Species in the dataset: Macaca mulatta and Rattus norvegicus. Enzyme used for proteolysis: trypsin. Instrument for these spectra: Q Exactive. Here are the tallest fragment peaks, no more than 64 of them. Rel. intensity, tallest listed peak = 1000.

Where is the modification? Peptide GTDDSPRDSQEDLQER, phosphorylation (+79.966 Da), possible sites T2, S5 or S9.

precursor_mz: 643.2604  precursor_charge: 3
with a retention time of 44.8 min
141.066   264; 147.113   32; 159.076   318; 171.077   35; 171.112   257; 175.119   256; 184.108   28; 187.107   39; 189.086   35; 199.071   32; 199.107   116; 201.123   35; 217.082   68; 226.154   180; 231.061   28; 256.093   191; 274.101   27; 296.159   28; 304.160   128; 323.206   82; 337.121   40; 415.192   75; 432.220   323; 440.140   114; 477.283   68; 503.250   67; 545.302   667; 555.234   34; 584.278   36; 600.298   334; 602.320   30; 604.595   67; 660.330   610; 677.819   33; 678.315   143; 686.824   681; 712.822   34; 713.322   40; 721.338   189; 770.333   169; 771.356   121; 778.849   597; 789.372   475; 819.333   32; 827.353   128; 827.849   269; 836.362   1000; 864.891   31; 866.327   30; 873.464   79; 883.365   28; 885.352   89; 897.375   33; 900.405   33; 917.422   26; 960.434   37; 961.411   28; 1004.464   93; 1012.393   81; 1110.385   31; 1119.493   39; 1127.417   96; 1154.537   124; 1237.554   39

Take b2 at 159.076, b3 at 274.101 and y14^2+ at 885.352: this evidence fits S5 and not T2. It is S5, and not S9, that fits y11^2+ at 686.824, y8 at 1004.464 and y9 at 1119.493. The modification resides on S5; written in full, GTDDS(+79.97)PRDSQEDLQER.

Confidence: almost certain
Interpreted peaks: 141.07: b2-18, 159.08: b2, 175.12: y1, 189.09: int TD-28, 199.07: int TD-18, 217.08: int TD, 231.06: int DD, 256.09: b3-18, 274.10: b3, 304.16: y2, 415.19: y3-17, 432.22: y3, 545.30: y4, 584.28: int PRDSQ, 660.33: y5, 677.82: y11-18^2+, 678.32: y11-17^2+, 686.82: y11^2+, 713.32: int PRDSQE, 721.34: y12-98^2+, 771.36: y6-18, 778.85: y13-98^2+, 789.37: y6, 836.36: y14-98^2+, 885.35: y14^2+, 900.41: y7-17, 917.42: y7, 1004.46: y8, 1119.49: y9